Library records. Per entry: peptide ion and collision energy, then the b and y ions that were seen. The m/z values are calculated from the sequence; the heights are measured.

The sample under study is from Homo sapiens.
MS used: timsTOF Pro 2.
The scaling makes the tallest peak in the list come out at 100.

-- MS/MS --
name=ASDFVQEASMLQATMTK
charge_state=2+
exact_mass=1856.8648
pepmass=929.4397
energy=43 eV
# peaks
	m/z 421.172 intensiteit 83 (b4)
	m/z 480.249 intensiteit 33 (y4)
	m/z 520.240 intensiteit 38 (b5)
	m/z 551.286 intensiteit 52 (y5)
	m/z 679.344 intensiteit 75 (y6)
	m/z 777.341 intensiteit 100 (b7)
	m/z 792.428 intensiteit 53 (y7)
	m/z 848.378 intensiteit 43 (b8)
	m/z 923.469 intensiteit 47 (y8)
	m/z 1010.501 intensiteit 59 (y9)
	m/z 1081.538 intensiteit 26 (y10)
	m/z 1210.581 intensiteit 55 (y11)
	m/z 1338.639 intensiteit 42 (y12)
	m/z 1437.708 intensiteit 39 (y13)

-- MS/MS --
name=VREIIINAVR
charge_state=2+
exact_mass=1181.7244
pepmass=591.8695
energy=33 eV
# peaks
	m/z 385.219 intensiteit 82 (b3)
	m/z 459.267 intensiteit 100 (y4)
	m/z 498.303 intensiteit 51 (b4)
	m/z 572.352 intensiteit 43 (y5)
	m/z 611.388 intensiteit 49 (b5)
	m/z 685.436 intensiteit 25 (y6)
	m/z 798.520 intensiteit 26 (y7)
	m/z 909.552 intensiteit 69 (b8)
	m/z 927.562 intensiteit 55 (y8)
	m/z 1008.620 intensiteit 85 (b9)

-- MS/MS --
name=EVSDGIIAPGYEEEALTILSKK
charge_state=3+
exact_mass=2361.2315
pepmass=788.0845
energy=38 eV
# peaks
	m/z 431.177 intensiteit 50 (b4)
	m/z 488.199 intensiteit 67 (b5)
	m/z 601.283 intensiteit 78 (b6)
	m/z 689.456 intensiteit 57 (y6)
	m/z 785.404 intensiteit 100 (b8)
	m/z 789.425 intensiteit 50 (y14^2)
	m/z 881.485 intensiteit 74 (y16^2)
	m/z 882.457 intensiteit 73 (b9)
	m/z 966.538 intensiteit 67 (y18^2)
	m/z 1067.568 intensiteit 83 (y20^2)
	m/z 1577.842 intensiteit 22 (y14)

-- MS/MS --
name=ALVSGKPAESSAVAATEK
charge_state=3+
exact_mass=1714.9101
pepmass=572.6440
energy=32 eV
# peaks
	m/z 448.240 intensiteit 52 (y4)
	m/z 519.277 intensiteit 79 (y5)
	m/z 556.345 intensiteit 42 (b6)
	m/z 580.793 intensiteit 26 (y12^2)
	m/z 618.346 intensiteit 100 (y6)
	m/z 673.352 intensiteit 40 (y14^2)
	m/z 689.383 intensiteit 45 (y7)
	m/z 716.868 intensiteit 87 (y15^2)
	m/z 724.435 intensiteit 33 (b8)
	m/z 766.402 intensiteit 75 (y16^2)
	m/z 776.415 intensiteit 30 (y8)
	m/z 853.478 intensiteit 50 (b9)
	m/z 863.447 intensiteit 61 (y9)
	m/z 992.490 intensiteit 38 (y10)
	m/z 1063.527 intensiteit 52 (y11)
	m/z 1160.579 intensiteit 90 (y12)

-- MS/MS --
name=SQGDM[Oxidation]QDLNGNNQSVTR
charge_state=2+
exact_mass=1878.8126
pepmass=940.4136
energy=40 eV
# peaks
	m/z 276.167 intensiteit 56 (y2)
	m/z 375.235 intensiteit 33 (y3)
	m/z 462.267 intensiteit 83 (y4)
	m/z 663.240 intensiteit 90 (b6)
	m/z 778.267 intensiteit 97 (b7)
	m/z 875.433 intensiteit 56 (y8)
	m/z 891.351 intensiteit 30 (b8)
	m/z 989.476 intensiteit 100 (y9)
	m/z 1217.587 intensiteit 40 (y11)
	m/z 1492.681 intensiteit 34 (y13)
	m/z 1664.729 intensiteit 32 (y15)

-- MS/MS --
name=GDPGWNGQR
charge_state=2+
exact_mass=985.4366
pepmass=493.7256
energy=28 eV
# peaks
	m/z 360.199 intensiteit 100 (y3)
	m/z 474.242 intensiteit 39 (y4)
	m/z 660.321 intensiteit 40 (y5)
	m/z 717.343 intensiteit 85 (y6)
	m/z 814.395 intensiteit 44 (y7)